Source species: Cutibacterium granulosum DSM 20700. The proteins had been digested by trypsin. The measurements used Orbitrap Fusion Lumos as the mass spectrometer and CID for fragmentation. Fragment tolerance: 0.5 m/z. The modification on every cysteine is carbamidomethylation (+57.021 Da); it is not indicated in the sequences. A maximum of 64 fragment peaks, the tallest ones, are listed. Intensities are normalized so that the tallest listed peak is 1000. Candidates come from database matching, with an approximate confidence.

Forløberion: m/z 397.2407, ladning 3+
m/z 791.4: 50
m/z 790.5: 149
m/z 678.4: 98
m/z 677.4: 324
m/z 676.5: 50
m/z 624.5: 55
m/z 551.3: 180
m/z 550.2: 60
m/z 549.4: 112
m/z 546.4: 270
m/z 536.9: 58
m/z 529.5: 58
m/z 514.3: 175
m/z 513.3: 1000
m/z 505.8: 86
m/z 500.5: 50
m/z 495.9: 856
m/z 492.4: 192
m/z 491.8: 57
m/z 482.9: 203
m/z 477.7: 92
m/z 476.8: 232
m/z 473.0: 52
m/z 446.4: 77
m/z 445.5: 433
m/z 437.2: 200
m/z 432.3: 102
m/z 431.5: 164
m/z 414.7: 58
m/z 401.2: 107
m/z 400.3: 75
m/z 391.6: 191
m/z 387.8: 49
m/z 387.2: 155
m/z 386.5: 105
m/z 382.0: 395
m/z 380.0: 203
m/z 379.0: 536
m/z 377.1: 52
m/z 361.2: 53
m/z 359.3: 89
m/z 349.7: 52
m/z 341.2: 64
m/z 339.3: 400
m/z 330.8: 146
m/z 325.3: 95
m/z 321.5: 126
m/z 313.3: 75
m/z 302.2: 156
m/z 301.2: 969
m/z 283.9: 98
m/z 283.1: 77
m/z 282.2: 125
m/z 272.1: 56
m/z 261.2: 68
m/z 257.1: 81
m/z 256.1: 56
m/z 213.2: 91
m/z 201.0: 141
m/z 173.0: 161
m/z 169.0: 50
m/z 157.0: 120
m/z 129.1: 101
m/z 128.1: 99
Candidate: LHQIGQIVPGK, probability 0.99
Chemical formula: C54H92N16O14; Error: +2.0 ppm; Backbone bonds with an ion: 5 of 10; Protein match: Small ribosomal subunit protein bS1 (rpsA, U1GH13); Position in protein: 308-318; Taxon: Cutibacterium granulosum; Measured neutral mass: 1188.700 Da
Annotated peaks:
129.1 → y1-H2O+
257.1 → y5++
301.2 → y3+
321.5 → y6++
339.3 → b6++
349.7 → y7++
361.2 → b3-H2O+
400.3 → y4+
445.5 → b8++
492.4 → b4+
513.3 → y5+
514.3 → y5+ M+1
549.4 → b5+
677.4 → b6+
678.4 → b6+ M+1
790.5 → b7+
791.4 → b7+ M+1